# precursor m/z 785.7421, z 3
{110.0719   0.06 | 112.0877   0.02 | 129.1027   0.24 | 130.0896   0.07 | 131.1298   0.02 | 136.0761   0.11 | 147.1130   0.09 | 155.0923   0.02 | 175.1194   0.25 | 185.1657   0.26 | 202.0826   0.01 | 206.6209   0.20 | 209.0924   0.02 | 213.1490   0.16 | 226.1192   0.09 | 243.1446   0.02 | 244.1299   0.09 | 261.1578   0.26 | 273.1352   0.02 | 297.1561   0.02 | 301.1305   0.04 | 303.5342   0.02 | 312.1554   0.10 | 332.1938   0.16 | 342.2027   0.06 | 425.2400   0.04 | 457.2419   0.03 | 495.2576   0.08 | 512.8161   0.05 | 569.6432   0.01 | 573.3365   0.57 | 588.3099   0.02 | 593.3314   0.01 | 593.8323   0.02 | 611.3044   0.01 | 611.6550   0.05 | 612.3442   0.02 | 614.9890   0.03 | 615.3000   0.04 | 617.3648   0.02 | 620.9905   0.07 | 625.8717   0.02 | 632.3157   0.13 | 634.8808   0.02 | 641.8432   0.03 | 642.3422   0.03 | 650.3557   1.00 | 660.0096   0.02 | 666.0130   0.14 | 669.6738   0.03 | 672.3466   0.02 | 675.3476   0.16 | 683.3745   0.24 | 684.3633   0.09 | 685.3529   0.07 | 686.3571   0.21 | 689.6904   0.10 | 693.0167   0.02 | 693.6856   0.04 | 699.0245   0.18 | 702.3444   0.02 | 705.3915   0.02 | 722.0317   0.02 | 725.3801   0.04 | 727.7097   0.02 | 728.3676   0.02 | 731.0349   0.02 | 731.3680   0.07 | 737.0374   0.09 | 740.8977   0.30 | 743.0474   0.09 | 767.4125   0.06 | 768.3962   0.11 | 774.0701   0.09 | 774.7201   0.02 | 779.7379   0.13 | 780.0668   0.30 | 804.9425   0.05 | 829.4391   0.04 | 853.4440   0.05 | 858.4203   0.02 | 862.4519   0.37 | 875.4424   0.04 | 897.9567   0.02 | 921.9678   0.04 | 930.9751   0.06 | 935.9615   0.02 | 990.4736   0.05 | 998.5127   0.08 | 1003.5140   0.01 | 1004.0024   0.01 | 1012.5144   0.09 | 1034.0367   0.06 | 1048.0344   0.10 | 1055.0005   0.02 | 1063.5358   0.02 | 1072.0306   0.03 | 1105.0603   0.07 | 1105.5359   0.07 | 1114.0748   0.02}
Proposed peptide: VIELSLGRRPEDDKDHYANK
Probability correct: 99%
Lower-ranked matches: -
PTMs: none; Elemental formula: C101H163N31O34; Calculated mass: 2354.1979 Da; Mass error: +2.8 ppm; Intensity explained: 43%; Bond coverage: 12 of 19; Taxon: Pyrococcus furiosus; Neutral mass: 2354.204 Da; Residues the ladder does not order: V1-I2, L4-R9, P10-E11
Peaks accounted for: 110.0719 (imm. H), 112.0877 (imm. R-NH3), 129.1027 (y1-H2O), 136.0761 (imm. Y), 147.1130 (y1), 185.1657 (a2), 243.1446 (y2-H2O), 244.1299 (y2-NH3), 261.1578 (y2), 332.1938 (y3), 342.2027 (b3), 495.2576 (y4), 512.8161 (b9(2+)), 615.3000 (y5-NH3), 625.8717 (b11(2+)), 632.3157 (y5), 683.3745 (b12(2+)), 740.8977 (b13(2+)), 779.7379 (parent-H2O(3+)), 780.0668 (parent-NH3(3+)), 804.9425 (b14(2+)), 853.4440 (b15-H2O(2+)), 858.4203 (y7-NH3), 862.4519 (b15(2+)), 875.4424 (y7), 921.9678 (b16-H2O(2+)), 930.9751 (b16(2+)), 990.4736 (y8), 998.5127 (y17-H2O(2+)), 1003.5140 (b17-H2O(2+)), 1004.0024 (b17-NH3(2+)), 1012.5144 (b17(2+)), 1048.0344 (b18(2+)), 1063.5358 (y18-NH3(2+)), 1072.0306 (y18(2+)), 1105.0603 (b19(2+))

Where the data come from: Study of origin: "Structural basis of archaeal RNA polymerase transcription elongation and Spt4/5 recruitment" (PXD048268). Sample species: Pyrococcus furiosus. His-tag pulldown on MagneHis beads from lysed cells, acetone precipitation, SDS-PAGE with 23 gel slices, in-gel trypsin digestion, C18 nanoLC, Q Exactive HF DDA Top30; Mascot-merged results per lane. Digestion: trypsin. Recorded on Q Exactive HF.